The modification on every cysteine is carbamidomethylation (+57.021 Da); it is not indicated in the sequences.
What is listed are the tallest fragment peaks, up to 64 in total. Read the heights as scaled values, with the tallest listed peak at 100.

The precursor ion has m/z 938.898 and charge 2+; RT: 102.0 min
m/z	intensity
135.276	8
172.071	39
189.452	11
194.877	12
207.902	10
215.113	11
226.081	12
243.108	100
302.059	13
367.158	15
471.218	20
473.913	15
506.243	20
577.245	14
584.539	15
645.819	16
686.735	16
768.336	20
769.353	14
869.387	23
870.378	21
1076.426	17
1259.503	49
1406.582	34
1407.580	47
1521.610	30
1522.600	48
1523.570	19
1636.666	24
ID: NGALDFGW(diox)DTFDEETK, probable
Share of listed intensity explained: 58% | Backbone bonds with an ion: 8 of 15 | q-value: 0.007 | Residues the ladder does not order: N1-G2, G7-D9, F11-D12, E13-K16
Peak annotations: b2 172.071, a3 215.113, b3-NH3 226.081, b3 243.108, b5 471.218, y4 506.243, y6 768.336, y7 869.387, y10 1259.503, y11 1406.582, y11 iso1 1407.580, y12 1521.610

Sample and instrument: Recorded for this sample: organism: bacterioplankton community (unclassified bacteria); material: seawater, 0.2-3 µm filter fraction (free-living bacteria); setting: coastal North Sea, 1 m depth, spring phytoplankton bloom; time: sampling day 7; time of day: 9 pm (late); fraction: gel slice 19. The digest was prepared with trypsin. Instrument: Q Exactive, HCD.